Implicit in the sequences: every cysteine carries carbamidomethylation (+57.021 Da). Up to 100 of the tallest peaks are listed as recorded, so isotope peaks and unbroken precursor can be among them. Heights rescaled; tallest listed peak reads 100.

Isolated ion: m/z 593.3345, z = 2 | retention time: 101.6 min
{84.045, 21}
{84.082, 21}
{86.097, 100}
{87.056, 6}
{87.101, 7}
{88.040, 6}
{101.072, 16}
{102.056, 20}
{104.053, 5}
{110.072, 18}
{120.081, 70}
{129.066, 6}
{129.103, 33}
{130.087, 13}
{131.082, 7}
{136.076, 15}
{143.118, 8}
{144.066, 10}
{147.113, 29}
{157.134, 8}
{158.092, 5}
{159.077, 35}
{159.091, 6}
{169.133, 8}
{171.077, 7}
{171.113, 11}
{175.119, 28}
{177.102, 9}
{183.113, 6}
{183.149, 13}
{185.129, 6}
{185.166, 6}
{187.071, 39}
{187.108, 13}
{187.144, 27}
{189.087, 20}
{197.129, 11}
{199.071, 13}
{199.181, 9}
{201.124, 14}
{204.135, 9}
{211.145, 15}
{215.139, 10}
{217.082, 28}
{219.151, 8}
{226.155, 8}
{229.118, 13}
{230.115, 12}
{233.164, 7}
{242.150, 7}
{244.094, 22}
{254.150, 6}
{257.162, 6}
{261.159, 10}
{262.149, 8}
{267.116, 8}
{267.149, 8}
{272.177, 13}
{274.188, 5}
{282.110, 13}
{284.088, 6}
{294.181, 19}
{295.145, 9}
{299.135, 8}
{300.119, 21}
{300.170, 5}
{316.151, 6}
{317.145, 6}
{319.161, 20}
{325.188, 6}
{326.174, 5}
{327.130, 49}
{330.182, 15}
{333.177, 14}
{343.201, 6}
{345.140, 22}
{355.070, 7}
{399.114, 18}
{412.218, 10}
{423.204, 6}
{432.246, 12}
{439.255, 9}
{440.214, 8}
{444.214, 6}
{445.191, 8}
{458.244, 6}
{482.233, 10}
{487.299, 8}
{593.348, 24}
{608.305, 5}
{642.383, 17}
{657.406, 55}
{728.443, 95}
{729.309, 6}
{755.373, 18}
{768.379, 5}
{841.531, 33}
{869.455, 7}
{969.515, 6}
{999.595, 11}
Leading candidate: DAGTIAGLNVVR, confident
PTMs: none; Elemental formula: C50H88N16O17; Error: +2.6 ppm; Explained intensity: 37%; Bonds covered: 8 of 11; Precursor neutral mass: 1184.654 Da
Explained peaks: 86.097 [L/I immonium]; 728.443 [y7]; 657.406 [y6]; 327.130 [b4-H2O]; 187.071 [b2]; 159.077 [a2]; 841.531 [y8]; 175.119 [y1]; 244.094 [b3]; 345.140 [b4]; 230.115 [int. AGT]; 999.595 [y10]; 440.214 [b5-H2O]; 487.299 [y4]; 87.101 [L/I immonium isotope]; 242.150 [int. IAG]; 87.056 [N immonium]; 317.145 [a4]; 257.162 [y2-NH3]; 343.201 [int. AGTI]; 88.040 [a1]; 274.188 [y2]; 158.092 [y1-NH3]

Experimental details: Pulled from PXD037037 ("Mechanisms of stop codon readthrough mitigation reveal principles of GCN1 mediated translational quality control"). Organisms in this study: Caenorhabditis elegans and Homo sapiens. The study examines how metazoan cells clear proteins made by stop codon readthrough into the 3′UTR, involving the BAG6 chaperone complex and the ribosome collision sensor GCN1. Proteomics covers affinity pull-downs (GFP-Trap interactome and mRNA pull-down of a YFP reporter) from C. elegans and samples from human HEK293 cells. Proteolysis was carried out with trypsin. Note that the data were acquired on Q Exactive HF with HCD fragmentation.